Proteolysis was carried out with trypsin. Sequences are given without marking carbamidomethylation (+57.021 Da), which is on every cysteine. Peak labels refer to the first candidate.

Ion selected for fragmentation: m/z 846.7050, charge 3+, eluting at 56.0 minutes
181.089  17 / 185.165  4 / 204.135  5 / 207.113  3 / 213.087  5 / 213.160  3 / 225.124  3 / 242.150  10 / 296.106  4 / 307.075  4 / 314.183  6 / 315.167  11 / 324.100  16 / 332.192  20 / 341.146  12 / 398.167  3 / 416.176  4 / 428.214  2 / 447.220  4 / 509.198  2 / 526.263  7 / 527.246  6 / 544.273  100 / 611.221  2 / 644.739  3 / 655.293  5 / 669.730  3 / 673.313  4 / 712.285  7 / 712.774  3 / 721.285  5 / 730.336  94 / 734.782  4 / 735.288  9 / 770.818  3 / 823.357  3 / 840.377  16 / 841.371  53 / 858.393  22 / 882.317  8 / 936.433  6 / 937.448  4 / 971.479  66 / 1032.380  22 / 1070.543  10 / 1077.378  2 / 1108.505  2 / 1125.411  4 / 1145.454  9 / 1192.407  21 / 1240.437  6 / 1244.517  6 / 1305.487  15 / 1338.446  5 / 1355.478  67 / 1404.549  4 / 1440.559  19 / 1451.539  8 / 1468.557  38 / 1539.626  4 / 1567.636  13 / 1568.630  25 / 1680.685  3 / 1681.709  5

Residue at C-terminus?
It is lysine (K).

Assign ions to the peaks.
204.135,y2
332.192,y3
447.220,y4
544.273,y5
673.313,y6
730.336,y7
858.393,y8
971.479,y9
1070.543,y10
324.100,b2
882.317,b7
1125.411,b9
1240.437,b10
1355.478,b11
1468.557,b12
734.782,b12^2
1567.636,b13
314.183,y3-18
315.167,y3-17
526.263,y5-18
527.246,y5-17
840.377,y8-18
841.371,y8-17
1338.446,b11-17
669.730,b11-17^2
1451.539,b12-17
296.106,a2
1440.559,a12
1539.626,a13
185.165,int(LV-28)
213.087,int(PD)
213.160,int(LV)
242.150,int(LQ)
341.146,int(PDQ)
398.167,int(PDQG)
428.214,int(LQGE)

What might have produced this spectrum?
YCGNSYHGWDDLVLQGEPDQGK [99%]

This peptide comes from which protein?
Rieske domain-containing protein (SMACR_09295, A0A8S9A1D5), residues 523 to 544.